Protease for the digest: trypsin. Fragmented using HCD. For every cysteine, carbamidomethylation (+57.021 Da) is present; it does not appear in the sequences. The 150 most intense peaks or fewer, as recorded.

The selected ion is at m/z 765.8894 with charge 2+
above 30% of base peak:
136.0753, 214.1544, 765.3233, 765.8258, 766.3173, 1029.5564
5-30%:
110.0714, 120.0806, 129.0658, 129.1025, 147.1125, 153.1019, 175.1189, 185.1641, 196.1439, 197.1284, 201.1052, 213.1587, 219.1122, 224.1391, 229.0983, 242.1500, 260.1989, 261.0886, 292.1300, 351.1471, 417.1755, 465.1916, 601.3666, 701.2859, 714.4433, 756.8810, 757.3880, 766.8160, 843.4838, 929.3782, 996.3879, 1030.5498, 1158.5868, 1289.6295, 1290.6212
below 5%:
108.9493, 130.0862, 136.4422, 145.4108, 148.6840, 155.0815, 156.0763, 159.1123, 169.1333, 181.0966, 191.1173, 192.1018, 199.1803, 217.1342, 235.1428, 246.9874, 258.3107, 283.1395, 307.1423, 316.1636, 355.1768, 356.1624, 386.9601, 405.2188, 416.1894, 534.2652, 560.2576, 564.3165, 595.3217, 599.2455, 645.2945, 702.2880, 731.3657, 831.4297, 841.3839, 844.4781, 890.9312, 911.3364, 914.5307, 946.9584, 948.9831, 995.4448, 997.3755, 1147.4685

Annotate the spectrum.
147.1125 -> y1 +K, 260.1989 -> y2 +I, 601.3666 -> y5 +NNI, 714.4433 -> y6 +I, 843.4838 -> y7 +E, 914.5307 -> y8 +A, 1029.5564 -> y9 +N(deam), 1158.5868 -> y10 +E, 1289.6295 -> y11 +M, 242.1500 -> b2 +QI, 129.1025 -> y1-H2O, 130.0862 -> y1-NH3, 224.1391 -> b2-H2O, 355.1768 -> b3-H2O, 356.1624 -> b3-NH3, 599.2455 -> b5-H2O, 214.1544 -> a2, 756.8810 -> precursor-H2O++, 757.3880 -> precursor-H2O++ isotope

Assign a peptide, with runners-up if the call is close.
QIMEN(deam)AEINNIIK
Confidence: 90%